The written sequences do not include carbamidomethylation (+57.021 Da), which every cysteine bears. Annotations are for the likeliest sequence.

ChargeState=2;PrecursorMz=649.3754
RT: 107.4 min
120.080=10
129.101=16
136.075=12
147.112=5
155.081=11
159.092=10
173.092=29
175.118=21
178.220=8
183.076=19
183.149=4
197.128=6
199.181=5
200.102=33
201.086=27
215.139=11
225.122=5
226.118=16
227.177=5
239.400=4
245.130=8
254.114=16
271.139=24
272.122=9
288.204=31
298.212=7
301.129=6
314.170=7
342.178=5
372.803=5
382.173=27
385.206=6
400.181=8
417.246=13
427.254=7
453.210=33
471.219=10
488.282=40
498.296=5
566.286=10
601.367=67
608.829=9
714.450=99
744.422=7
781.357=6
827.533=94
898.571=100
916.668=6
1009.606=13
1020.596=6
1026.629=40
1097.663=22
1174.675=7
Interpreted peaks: {"y1": 175.118, "y2": 288.204, "y3": 417.246, "y4": 488.282, "y5": 601.367, "y6": 714.450, "y7": 827.533, "y8": 898.571, "y9": 1026.629, "y10": 1097.663, "b2": 201.086, "b3": 272.122, "b4": 400.181, "b5": 471.219, "y9-NH3": 1009.606, "b2-H2O": 183.076, "b3-H2O": 254.114, "b4-H2O": 382.173, "b5-H2O": 453.210, "a2": 173.092, "internal LL-CO": 199.181, "internal AQ": 200.102, "internal LL": 227.177, "internal AAQ": 271.139, "internal ALL": 298.212, "internal LAE": 314.170, "internal AAQA": 342.178, "internal LLAE": 427.254}
What it could be:
1) EAAQALLLAELR, almost certain
Mods: none
Theoretical neutral mass: 1296.7402 Da
Order not shown by the fragments: E1-A2

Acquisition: Species of origin: Homo sapiens. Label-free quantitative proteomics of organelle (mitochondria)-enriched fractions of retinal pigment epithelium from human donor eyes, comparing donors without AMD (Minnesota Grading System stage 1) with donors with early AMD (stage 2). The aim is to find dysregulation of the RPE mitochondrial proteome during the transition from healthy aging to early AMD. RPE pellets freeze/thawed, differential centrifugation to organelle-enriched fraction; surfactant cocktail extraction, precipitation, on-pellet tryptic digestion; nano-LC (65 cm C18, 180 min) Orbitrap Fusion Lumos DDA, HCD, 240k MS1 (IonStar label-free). Experimental condition: material: retinal pigment epithelium, organelle-enriched fraction; clinical group: early AMD (Minnesota Grading System stage 2). Proteolysis was carried out with trypsin. Spectrometer: Orbitrap Fusion Lumos.